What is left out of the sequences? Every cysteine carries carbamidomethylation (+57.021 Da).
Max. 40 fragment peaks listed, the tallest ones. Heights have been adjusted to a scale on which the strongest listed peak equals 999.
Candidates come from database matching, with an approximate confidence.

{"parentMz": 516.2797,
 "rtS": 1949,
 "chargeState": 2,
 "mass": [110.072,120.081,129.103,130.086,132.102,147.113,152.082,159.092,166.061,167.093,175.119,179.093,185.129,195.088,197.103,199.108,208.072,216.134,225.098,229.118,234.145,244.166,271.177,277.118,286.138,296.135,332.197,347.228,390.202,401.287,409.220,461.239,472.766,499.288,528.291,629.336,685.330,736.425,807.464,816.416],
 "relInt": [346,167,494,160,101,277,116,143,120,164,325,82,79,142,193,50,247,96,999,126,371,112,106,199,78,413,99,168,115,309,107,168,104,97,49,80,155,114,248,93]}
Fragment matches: 147.11 y1; 234.15 y2; 347.23 y3; 736.43 y6; 807.46 y7; 472.77 y8++; 225.10 b2; 296.14 b3; 409.22 b4; 685.33 b6; 129.10 y1-H2O; 130.09 y1-NH3; 216.13 y2-H2O; 197.10 a2; 185.13 int. AL; 277.12 int. FE; 332.20 int. ALF; 390.20 int. LFE; 461.24 int. ALFE; 110.07 Imm-H; 120.08 Imm-F
Peptide: SHALFEISK
Confidence in the match: confident
Not ruled out: none
PTMs: none; Elemental formula: C47H74N12O14; Precursor mass error: +0.1 ppm; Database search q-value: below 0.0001; From protein: Caveolin-2 (CAV2, P51636); Organism: Homo sapiens; Precursor neutral mass: 1030.545 Da; Cleavage: one end was not made by the enzyme

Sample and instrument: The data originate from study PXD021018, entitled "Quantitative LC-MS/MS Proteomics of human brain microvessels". The analysed material came from Homo sapiens. Sample details: material: brain microvessels; extract: tryptic peptides (FASP). For digestion, trypsin was used. Precursors were fragmented using HCD; instrument: Q Exactive HF.